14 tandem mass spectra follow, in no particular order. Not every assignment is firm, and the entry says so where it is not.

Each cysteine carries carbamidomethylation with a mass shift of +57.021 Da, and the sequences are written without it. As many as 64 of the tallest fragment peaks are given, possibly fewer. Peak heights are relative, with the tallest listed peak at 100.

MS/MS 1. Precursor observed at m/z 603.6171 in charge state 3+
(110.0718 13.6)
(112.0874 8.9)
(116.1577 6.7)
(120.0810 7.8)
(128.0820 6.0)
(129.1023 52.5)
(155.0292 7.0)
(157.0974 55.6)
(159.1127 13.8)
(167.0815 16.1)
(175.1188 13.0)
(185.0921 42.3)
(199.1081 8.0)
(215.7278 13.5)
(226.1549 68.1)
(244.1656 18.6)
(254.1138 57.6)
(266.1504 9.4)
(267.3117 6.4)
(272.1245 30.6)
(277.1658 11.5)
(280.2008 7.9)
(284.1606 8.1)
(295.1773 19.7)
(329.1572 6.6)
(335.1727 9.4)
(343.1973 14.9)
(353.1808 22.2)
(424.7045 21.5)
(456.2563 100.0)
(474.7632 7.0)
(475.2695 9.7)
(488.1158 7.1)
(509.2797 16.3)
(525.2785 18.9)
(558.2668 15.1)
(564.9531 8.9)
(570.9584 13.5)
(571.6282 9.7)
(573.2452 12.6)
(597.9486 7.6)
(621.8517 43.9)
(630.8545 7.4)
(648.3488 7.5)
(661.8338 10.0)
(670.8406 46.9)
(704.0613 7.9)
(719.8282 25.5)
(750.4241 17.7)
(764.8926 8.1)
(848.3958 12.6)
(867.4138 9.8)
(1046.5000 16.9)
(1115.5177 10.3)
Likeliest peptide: SPSVPKS[Phospho]PTPKS[Phospho]PPSR (highly likely)
Molecular formula: C72H123N21O29P2
Peaks accounted for: y(4) at 456.26, int PK at 226.15, b(3)-18 at 254.11, a(2) at 157.10, y(12)-98^2 at 670.84, b(2) at 185.09, b(3) at 272.12, y(12)^2 at 719.83, b(4)-18 at 353.18, y(7)^2 at 424.70, y(5)-98 at 525.28, y(7)-98 at 750.42, y(9) at 1046.50, b(2)-18 at 167.08, y(10)-98^2 at 558.27, prec-98^3 at 570.96, y(1) at 175.12, y(7) at 848.40, y(10)-98 at 1115.52, int PSV-18 at 266.15, imm. R-17 at 112.09, int PSV at 284.16, int PT at 199.11, y(9)-98^2 at 474.76

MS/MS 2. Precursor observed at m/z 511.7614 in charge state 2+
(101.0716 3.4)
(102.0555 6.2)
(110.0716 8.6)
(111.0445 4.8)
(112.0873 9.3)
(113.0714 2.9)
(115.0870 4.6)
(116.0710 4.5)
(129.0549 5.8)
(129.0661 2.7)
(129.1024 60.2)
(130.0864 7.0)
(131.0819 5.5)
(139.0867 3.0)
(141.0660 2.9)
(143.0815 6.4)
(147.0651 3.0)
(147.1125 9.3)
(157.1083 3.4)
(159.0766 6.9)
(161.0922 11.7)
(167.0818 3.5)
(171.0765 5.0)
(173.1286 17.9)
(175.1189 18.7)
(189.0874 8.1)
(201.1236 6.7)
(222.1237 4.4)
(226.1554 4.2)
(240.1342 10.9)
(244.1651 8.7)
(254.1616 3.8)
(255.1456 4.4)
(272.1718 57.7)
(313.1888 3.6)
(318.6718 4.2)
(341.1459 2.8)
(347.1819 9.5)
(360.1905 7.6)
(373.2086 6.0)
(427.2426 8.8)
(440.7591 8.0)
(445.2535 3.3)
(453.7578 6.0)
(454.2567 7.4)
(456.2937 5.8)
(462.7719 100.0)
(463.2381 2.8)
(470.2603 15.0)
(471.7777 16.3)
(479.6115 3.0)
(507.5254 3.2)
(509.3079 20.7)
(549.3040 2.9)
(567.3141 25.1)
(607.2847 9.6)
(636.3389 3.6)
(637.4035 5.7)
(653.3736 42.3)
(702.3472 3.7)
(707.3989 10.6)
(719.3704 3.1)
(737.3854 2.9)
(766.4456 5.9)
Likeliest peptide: unidentified

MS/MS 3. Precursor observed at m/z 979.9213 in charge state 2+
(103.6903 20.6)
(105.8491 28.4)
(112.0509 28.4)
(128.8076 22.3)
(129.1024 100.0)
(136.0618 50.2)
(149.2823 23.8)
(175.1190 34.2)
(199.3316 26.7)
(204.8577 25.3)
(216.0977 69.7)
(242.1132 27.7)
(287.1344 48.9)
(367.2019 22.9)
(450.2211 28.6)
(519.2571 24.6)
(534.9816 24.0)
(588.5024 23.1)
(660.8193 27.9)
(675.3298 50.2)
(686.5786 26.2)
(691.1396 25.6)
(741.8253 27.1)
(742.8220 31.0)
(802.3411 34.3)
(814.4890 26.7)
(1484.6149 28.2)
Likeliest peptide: none found

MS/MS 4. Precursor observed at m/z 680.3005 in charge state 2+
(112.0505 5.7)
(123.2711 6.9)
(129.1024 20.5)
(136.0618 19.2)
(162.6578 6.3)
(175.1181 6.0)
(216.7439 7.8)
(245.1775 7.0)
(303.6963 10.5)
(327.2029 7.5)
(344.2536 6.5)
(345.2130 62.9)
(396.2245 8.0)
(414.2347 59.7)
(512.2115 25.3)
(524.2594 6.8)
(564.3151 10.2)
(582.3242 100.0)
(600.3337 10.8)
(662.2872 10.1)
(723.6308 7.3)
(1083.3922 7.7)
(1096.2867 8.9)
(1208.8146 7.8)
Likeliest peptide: unassigned

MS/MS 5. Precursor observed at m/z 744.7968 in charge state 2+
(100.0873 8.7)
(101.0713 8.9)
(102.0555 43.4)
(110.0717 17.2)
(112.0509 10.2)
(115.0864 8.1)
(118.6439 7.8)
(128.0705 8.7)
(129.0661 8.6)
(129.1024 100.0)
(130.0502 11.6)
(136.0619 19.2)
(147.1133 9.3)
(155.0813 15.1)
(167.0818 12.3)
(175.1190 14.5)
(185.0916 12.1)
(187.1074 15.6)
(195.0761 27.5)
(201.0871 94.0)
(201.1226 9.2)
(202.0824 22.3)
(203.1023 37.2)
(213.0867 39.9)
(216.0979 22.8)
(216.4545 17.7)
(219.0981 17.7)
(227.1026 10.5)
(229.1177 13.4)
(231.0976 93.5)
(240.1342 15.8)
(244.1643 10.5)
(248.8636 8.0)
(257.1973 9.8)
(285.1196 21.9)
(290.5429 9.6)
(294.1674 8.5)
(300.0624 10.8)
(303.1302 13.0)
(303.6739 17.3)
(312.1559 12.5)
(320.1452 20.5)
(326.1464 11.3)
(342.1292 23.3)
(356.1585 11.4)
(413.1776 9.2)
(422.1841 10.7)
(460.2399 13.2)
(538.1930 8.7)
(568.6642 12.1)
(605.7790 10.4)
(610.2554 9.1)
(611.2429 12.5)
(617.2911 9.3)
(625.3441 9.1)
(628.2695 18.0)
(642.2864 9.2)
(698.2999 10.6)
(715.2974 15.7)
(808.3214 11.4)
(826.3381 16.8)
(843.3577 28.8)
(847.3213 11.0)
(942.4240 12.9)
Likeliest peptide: SNTAGS[Phospho]QSQVETEA (about even); else SNTAGSQS[Phospho]QVETEA (about even); else SNT[Phospho]AGSQSQVETEA (less likely)
Peaks accounted for for the first candidate: y(2)-18 at 201.09, imm. E at 102.06, b(9)-98 at 843.36, b(2) at 202.08, b(3)-18 at 285.12, y(3) at 320.15, b(7)-98 at 628.27, y(2) at 219.10, b(8)-98 at 715.30, b(3) at 303.13, b(10)-98 at 942.42, b(4)-18 at 356.16, b(5)-18 at 413.18, imm. Q at 101.07

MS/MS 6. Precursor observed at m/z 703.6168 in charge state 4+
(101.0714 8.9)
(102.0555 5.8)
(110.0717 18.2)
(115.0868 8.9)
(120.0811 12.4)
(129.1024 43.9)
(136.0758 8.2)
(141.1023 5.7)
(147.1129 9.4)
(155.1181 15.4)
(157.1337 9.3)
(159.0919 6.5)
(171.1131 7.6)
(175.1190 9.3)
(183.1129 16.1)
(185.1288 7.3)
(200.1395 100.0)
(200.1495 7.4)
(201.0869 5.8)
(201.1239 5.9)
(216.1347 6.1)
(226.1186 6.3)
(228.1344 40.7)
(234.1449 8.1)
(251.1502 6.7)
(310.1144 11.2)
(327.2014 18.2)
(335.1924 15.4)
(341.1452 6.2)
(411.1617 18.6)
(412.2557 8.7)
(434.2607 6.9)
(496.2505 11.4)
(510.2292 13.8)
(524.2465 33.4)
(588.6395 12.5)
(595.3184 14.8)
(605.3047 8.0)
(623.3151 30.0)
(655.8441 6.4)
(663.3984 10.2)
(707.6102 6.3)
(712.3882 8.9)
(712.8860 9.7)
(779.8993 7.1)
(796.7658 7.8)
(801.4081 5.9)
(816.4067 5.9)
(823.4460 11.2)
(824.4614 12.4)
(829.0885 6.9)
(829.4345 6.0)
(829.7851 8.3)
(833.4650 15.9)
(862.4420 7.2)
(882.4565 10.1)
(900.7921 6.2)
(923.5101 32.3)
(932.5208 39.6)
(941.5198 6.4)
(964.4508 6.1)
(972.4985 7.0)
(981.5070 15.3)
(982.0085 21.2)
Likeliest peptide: no confident match

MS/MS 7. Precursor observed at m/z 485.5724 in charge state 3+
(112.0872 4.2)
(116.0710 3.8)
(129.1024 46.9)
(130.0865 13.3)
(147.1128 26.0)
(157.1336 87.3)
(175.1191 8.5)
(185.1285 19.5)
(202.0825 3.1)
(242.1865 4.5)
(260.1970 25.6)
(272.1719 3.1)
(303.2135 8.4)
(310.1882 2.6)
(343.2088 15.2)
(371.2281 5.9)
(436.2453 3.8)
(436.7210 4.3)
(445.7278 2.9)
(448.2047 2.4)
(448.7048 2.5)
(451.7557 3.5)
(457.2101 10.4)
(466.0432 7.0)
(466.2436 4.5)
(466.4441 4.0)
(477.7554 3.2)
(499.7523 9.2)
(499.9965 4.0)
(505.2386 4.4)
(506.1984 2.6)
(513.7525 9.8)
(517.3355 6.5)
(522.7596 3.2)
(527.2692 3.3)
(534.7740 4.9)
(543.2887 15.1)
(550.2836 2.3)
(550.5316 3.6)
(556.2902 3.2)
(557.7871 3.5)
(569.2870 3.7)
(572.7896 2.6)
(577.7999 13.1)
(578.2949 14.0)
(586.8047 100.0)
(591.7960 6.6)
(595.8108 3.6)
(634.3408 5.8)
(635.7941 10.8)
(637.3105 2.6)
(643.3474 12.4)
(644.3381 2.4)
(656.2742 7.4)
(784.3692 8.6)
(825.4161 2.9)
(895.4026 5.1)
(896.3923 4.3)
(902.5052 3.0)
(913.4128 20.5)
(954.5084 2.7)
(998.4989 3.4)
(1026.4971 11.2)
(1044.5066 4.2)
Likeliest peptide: ALSNS[Phospho]NRDKEIK (highly likely); else ALS[Phospho]NSNRDKEIK (less likely)
Molecular formula: C56H100N19O24P
Peaks accounted for for the first candidate: y(10)-98^2 at 586.80, a(2) at 157.13, y(1)-18 at 129.10, y(1) at 147.11, y(2) at 260.20, b(2) at 185.13, y(9)-98^2 at 543.29, y(1)-17 at 130.09, y(11)-98^2 at 643.35, y(10)^2 at 635.79, y(4) at 517.34, y(3)-18 at 371.23, y(2)-18 at 242.19, imm. R-17 at 112.09, y(7)^2 at 451.76, int SN at 202.08, y(7) at 902.51

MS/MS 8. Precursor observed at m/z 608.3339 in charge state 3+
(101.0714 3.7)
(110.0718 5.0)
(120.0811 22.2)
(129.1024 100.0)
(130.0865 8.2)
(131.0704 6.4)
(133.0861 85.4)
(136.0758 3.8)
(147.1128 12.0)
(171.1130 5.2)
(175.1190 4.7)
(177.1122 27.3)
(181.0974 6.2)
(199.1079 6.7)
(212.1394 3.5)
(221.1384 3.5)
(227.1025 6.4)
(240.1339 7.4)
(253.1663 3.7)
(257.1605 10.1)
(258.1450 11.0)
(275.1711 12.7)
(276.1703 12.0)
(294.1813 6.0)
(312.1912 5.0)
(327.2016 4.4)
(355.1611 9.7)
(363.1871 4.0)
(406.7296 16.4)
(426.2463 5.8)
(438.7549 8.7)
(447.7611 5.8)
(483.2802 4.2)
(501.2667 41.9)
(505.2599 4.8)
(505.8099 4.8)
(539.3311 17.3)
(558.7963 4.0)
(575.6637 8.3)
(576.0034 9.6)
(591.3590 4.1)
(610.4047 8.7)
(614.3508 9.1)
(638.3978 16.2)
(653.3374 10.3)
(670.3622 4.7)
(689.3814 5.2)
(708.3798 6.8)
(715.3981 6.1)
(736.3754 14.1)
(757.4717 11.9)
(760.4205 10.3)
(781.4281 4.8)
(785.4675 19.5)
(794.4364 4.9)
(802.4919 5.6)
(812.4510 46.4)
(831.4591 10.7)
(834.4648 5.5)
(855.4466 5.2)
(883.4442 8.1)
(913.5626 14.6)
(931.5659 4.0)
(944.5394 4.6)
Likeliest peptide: LRSS[Phospho]LVFKPTLPEQK (about even); else LRS[Phospho]SLVFKPTLPEQK (less likely)
Peaks accounted for for the first candidate: y(1)-18 at 129.10, y(7) at 812.45, y(4) at 501.27, imm. F at 120.08, b(7)-98 at 785.47, b(5)-98 at 539.33, y(7)^2 at 406.73, b(6)-98 at 638.40, b(8)-98 at 913.56, b(6) at 736.38, y(2) at 275.17, int FK at 276.17, y(1) at 147.11, y(2)-17 at 258.15, y(2)-18 at 257.16, int PEQ at 355.16, y(5) at 614.35, y(1)-17 at 130.09, b(7) at 883.44, a(6) at 708.38, int PT at 199.11, int PE at 227.10, int PT-18 at 181.10, y(6) at 715.40, int PTL-18 at 294.18, b(4)-98 at 426.25, int PT-28 at 171.11, y(14)^2 at 855.45, int PTL at 312.19, y(7)-18 at 794.44, b(9)-98^2 at 505.81, int KPT at 327.20, b(2)-17 at 253.17, imm. Q at 101.07

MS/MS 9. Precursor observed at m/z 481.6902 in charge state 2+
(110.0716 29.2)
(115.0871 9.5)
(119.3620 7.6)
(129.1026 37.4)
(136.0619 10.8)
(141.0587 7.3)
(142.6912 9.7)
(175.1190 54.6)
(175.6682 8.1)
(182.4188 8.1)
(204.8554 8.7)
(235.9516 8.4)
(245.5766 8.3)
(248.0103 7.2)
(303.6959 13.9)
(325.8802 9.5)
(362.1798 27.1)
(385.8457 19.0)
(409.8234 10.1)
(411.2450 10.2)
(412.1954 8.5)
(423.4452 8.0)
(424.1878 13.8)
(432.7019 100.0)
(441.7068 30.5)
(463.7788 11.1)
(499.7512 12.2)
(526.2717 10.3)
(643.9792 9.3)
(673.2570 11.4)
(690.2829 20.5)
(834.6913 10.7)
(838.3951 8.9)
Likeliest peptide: unknown

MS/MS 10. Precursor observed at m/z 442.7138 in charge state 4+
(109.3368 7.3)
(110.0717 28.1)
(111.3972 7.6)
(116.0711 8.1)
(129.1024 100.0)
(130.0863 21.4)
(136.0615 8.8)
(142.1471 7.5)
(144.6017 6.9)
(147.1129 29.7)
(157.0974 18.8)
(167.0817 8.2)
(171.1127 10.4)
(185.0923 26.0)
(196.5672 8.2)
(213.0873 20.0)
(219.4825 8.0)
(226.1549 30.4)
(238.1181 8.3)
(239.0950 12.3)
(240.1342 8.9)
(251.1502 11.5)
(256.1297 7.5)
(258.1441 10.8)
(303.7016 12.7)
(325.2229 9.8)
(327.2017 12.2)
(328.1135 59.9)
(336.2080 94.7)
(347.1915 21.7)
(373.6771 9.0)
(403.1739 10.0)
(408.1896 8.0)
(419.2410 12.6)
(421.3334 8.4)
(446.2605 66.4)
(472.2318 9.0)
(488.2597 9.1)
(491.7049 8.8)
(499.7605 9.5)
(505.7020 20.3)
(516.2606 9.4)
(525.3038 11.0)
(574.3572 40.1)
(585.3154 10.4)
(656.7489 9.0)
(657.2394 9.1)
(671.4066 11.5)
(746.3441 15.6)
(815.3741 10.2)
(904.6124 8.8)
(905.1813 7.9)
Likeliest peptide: SPS[Phospho]PAHLPDDPKVAEK (more likely than not); else S[Phospho]PSPAHLPDDPKVAEK (less likely)
Peaks accounted for for the first candidate: y(1)-18 at 129.10, y(6)^2 at 336.21, y(4) at 446.26, int PDD at 328.11, y(5) at 574.36, int PK at 226.15, y(1) at 147.11, imm. H at 110.07, b(2) at 185.09, y(3) at 347.19, y(1)-17 at 130.09, int PD at 213.09, a(2) at 157.10, int PAHL at 419.24, y(6)-18^2 at 327.20, y(6) at 671.41, int HL at 251.15, int PKVAE at 525.30, y(2)-18 at 258.14, int VA at 171.11, int PKV at 325.22, y(9)^2 at 499.76, b(6) at 657.24, b(9)^2 at 491.70, b(2)-18 at 167.08

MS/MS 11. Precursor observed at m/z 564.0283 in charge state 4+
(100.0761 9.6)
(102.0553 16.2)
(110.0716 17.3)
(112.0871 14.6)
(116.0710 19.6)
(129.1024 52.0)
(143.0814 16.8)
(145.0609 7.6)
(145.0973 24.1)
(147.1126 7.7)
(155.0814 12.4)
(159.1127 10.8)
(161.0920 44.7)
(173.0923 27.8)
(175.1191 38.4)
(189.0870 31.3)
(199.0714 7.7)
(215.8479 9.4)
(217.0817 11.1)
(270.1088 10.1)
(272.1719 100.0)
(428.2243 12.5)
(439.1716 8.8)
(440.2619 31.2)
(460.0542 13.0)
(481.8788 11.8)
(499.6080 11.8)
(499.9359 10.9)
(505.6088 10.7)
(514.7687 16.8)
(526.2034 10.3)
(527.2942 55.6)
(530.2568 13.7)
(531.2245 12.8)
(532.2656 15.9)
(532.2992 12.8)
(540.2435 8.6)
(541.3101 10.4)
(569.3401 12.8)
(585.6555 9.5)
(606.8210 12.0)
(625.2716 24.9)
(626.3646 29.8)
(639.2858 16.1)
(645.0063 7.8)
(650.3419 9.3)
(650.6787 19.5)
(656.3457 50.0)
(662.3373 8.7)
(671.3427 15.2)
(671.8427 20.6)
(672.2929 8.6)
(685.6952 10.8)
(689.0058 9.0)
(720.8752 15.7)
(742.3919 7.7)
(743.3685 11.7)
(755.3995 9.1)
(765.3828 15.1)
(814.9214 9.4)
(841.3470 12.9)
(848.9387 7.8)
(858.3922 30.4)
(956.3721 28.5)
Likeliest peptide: unidentified

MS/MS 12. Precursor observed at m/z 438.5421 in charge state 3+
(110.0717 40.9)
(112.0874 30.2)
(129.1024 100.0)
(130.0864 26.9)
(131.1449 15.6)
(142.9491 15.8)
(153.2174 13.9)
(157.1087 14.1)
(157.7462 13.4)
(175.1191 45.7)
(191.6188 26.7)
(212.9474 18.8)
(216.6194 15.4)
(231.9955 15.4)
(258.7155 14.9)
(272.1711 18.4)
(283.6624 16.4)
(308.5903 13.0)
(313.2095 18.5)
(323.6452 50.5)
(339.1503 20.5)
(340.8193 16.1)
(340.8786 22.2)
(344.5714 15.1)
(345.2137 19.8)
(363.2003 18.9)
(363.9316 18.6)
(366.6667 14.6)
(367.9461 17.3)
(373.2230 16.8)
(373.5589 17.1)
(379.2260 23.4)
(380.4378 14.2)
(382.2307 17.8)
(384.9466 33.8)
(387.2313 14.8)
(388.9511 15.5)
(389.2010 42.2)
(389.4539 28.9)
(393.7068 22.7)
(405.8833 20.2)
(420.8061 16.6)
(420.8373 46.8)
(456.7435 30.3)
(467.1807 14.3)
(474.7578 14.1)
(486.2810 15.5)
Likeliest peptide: no confident match

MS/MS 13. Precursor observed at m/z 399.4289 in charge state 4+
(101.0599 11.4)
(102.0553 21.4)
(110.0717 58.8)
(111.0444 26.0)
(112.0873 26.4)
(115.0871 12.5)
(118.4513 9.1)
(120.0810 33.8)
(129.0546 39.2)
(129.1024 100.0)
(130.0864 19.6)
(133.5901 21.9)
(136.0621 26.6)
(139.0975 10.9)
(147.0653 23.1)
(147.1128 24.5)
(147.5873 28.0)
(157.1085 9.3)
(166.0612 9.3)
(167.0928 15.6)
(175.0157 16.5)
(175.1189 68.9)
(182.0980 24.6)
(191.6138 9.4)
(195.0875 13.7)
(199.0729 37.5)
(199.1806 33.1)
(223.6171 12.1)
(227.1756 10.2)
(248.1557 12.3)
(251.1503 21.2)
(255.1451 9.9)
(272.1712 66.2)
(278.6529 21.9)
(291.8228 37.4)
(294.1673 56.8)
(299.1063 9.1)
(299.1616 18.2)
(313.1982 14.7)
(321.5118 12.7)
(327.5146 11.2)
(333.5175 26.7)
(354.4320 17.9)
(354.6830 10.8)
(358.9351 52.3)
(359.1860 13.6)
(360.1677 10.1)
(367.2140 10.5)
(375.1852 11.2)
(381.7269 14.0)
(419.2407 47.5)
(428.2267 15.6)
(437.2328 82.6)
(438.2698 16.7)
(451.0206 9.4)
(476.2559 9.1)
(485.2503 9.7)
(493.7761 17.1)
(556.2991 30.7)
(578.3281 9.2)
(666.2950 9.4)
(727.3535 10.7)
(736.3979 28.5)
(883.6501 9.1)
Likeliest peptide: RHS[Phospho]TSDKM[Oxidation]HFPR (more likely than not); else RHSTS[Phospho]DKM[Oxidation]HFPR (less likely); else RHST[Phospho]SDKM[Oxidation]HFPR (less likely)
Peaks accounted for for the first candidate: y(1) at 175.12, y(2) at 272.17, imm. H at 110.07, b(2) at 294.17, y(3) at 419.24, imm. F at 120.08, y(4) at 556.30, b(2)^2 at 147.59, imm. R-17 at 112.09, b(3)-98^2 at 182.10, y(4)^2 at 278.65, y(2)-17 at 255.15, b(6)-98 at 666.30, y(1)-18 at 157.11

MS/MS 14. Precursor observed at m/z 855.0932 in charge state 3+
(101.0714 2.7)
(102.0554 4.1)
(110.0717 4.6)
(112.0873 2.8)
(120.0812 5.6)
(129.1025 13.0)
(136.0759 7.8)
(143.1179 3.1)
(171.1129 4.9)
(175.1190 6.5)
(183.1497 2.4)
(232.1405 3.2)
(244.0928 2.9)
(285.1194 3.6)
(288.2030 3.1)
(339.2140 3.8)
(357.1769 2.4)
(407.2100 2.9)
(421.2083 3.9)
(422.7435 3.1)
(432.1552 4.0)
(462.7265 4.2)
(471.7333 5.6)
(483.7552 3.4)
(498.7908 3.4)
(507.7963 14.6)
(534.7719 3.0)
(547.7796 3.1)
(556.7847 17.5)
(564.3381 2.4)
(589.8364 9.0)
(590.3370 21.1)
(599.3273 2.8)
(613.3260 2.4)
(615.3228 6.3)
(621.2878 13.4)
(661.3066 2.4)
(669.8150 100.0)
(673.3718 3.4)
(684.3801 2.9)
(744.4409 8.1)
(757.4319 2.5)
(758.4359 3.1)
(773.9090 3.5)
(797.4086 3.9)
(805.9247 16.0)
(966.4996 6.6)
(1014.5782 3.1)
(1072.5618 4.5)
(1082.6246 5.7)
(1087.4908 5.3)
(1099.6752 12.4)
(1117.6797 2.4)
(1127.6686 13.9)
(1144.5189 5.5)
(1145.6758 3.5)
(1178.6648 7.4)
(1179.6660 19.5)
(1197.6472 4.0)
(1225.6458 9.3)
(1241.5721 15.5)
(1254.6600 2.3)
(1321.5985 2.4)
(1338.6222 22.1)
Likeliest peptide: none found

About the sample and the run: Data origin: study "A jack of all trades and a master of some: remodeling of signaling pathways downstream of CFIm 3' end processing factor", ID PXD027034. organism=Homo sapiens. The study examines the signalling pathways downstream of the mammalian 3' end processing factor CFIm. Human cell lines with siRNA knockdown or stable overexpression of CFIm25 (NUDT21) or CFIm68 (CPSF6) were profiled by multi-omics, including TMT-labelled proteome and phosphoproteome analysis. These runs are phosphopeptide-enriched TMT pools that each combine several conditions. MS/MS acquired on Q Exactive HF.